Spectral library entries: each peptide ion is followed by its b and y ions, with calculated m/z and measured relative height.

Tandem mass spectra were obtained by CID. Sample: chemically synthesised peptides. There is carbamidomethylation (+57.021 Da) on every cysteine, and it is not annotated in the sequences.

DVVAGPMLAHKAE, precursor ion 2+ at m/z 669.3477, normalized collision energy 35
1190.635 [2] (b12);
1123.593 [11] (y11);
1119.598 [7] (b11);
1024.524 [58] (y10);
991.503 [26] (b10);
953.487 [92] (y9);
896.466 [60] (y8);
854.444 [13] (b9);
799.413 [3] (y7);
783.407 [12] (b8);
611.834 [36] (y12++);
595.821 [68] (b12++);
562.300 [100] (y11++);
560.303 [6] (b11++);
555.289 [30] (y5);
539.282 [6] (b6);
512.766 [48] (y10++);
496.255 [1] (b10++);
484.251 [23] (y4);
477.247 [29] (y9++);
448.737 [11] (y8++);
442.230 [12] (b5);
400.210 [1] (y7++);
385.208 [13] (b4);
347.193 [25] (y3);
314.171 [32] (b3);
219.098 [3] (y2);
215.103 [20] (b2)

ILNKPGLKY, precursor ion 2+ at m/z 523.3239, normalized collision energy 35
932.556 [9] (y8);
864.567 [33] (b8);
819.472 [100] (y7);
736.472 [21] (b7);
705.429 [14] (y6);
623.388 [2] (b6);
577.334 [49] (y5);
566.366 [1] (b5);
480.282 [5] (y4);
469.313 [6] (b4);
466.782 [52] (y8++);
432.787 [52] (b8++);
423.260 [10] (y3);
410.240 [28] (y7++);
368.739 [2] (b7++);
341.218 [11] (b3);
312.197 [1] (b6++);
310.176 [9] (y2);
289.171 [1] (y5++);
235.160 [1] (b4++);
227.175 [29] (b2);
182.081 [16] (y1)

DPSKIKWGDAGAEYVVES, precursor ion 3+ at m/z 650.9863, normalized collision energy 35
1518.722 [1] (b14);
1410.654 [1] (y13);
1355.659 [1] (b13);
1282.559 [1] (y12);
1226.616 [1] (b12);
1155.579 [1] (b11);
1098.558 [10] (b10);
1096.479 [2] (y11);
1039.458 [1] (y10);
1027.521 [1] (b9);
924.431 [73] (y9);
923.455 [49] (b17++);
918.462 [1] (y17++);
912.494 [1] (b8);
869.936 [1] (y16++);
858.933 [100] (b16++);
855.472 [1] (b7);
853.394 [2] (y8);
826.420 [27] (y15++);
809.399 [63] (b15++);
796.372 [2] (y7);
762.372 [2] (y14++);
759.865 [13] (b14++);
725.335 [1] (y6);
705.830 [1] (y13++);
678.333 [6] (b13++);
669.393 [1] (b6);
613.812 [3] (b12++);
596.293 [2] (y5);
578.293 [2] (b11++);
549.783 [6] (b10++);
541.298 [4] (b5);
514.264 [2] (b9++);
433.229 [1] (y4);
428.240 [1] (b7++);
428.214 [1] (b4);
335.200 [1] (b6++);
334.161 [3] (y3);
300.119 [8] (b3);
271.153 [1] (b5++);
235.092 [4] (y2);
213.087 [1] (b2)

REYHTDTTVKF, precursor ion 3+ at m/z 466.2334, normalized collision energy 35
1111.542 [1] (y9);
1103.512 [10] (b9);
1004.443 [3] (b8);
903.396 [1] (b7);
811.420 [13] (y7);
802.348 [4] (b6);
710.372 [13] (y6);
687.321 [2] (b5);
616.307 [47] (b10++);
595.345 [17] (y5);
586.273 [19] (b4);
556.275 [13] (y9++);
552.259 [17] (b9++);
502.725 [32] (b8++);
494.297 [100] (y4);
452.201 [13] (b7++);
449.214 [17] (b3);
406.213 [4] (y7++);
401.678 [35] (b6++);
355.690 [1] (y6++);
344.164 [23] (b5++);
294.181 [39] (y2);
293.640 [39] (b4++);
286.151 [11] (b2);
225.111 [1] (b3++);
197.128 [1] (y3++);
166.086 [34] (y1)

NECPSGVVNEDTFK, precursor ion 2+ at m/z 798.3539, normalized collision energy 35
1449.595 [6] (b13);
1352.615 [11] (y12);
1302.527 [2] (b12);
1201.479 [2] (b11);
1192.584 [100] (y11);
1095.532 [7] (y10);
1086.452 [1] (b10);
1008.500 [9] (y9);
957.409 [2] (b9);
951.478 [7] (y8);
852.410 [27] (y7);
843.367 [6] (b8);
753.341 [23] (y6);
744.298 [16] (b7);
741.332 [10] (y13++);
676.811 [95] (y12++);
645.230 [4] (b6);
639.298 [8] (y5);
596.796 [8] (y11++);
588.208 [4] (b5);
548.269 [2] (y10++);
510.256 [4] (y4);
501.176 [3] (b4);
476.243 [1] (y8++);
404.123 [28] (b3);
395.229 [3] (y3);
294.181 [1] (y2);
244.093 [2] (b2)